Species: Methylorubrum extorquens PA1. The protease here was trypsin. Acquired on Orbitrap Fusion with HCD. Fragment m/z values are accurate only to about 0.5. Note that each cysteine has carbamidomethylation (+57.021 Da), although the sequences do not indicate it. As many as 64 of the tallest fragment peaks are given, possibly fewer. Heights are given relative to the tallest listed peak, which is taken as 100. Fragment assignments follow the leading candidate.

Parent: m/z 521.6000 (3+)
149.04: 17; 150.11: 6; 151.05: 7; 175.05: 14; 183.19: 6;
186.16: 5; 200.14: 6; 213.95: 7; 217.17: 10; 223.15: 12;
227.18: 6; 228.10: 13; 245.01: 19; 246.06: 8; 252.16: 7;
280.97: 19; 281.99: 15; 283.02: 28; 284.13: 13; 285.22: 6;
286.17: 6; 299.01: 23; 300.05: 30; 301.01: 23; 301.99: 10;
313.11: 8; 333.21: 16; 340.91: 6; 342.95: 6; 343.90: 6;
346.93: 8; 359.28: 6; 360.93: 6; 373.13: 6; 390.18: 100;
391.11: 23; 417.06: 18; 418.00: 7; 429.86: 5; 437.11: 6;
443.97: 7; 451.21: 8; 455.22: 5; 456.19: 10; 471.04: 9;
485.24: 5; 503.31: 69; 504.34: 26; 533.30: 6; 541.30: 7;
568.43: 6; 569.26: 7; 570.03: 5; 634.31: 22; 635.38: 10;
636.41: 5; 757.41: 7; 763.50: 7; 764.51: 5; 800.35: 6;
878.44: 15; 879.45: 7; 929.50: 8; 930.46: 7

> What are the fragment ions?
175.05	y1
333.21	y3
390.18	y4
503.31	y5
252.16	y5 2+
634.31	y6
763.50	y7
878.44	y8
228.10	b2
299.01	b3
800.35	b8
929.50	b9
485.24	y5-H2O
455.22	b5-H2O
569.26	b6-NH3
200.14	a2
456.19	b5-NH3 or b9-H2O 2+
391.11	y4 M+1
504.34	y5 M+1
635.38	y6 M+1
879.45	y8 M+1

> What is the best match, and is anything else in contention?
1. LNASSLVDEMLGSAR (0.99)

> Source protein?
DUF3618 domain-containing protein (BK022_06145, A0A1S1PBI9), residues 30 to 44.

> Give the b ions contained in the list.
b2, b3, b8 and b9.

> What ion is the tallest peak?
Peak m/z 390.18 -> y4: the last 4 residues (GSAR), charge 1+.

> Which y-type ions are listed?
y1, y3, y4, y5, y6, y7 and y8.